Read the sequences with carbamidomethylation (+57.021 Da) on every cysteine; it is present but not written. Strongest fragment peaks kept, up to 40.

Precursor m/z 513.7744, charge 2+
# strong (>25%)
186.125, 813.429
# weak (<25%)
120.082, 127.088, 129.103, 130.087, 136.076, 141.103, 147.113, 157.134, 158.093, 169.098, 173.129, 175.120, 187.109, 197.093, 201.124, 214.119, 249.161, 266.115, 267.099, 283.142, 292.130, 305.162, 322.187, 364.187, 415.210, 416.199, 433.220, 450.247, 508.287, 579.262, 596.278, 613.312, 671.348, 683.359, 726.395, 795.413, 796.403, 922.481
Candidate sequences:
  NVSLYQFR (99%)
Theoretical neutral mass: 1025.5294 Da; Backbone bonds with an ion: 6 of 7; Stretches of unproven order: N1-V2
Interpreted peaks:
175.120: y1 +R
322.187: y2 +F
450.247: y3 +Q
613.312: y4 +Y
726.395: y5 +L
813.429: y6 +S
214.119: b2 +NV
158.093: y1-17
305.162: y2-17
433.220: y3-17
596.278: y4-17
795.413: y6-18
796.403: y6-17
197.093: b2-17
283.142: b3-18
186.125: a2
169.098: internal-VS-18
173.129: internal-SL-28
187.109: internal-VS
201.124: internal-SL
292.130: internal-YQ
364.187: internal-SLY
120.082: immonium F
136.076: immonium Y

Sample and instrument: The biological source of the sample is Arabidopsis thaliana. Recorded for this sample: strain: Col-0; genotype: wild type; material: seedlings (cotyledons); treatment: none (no lincomycin); time: 6 days after sowing; extract: soluble protein fraction. Digestion of the proteins employed trypsin. Spectra from Q Exactive.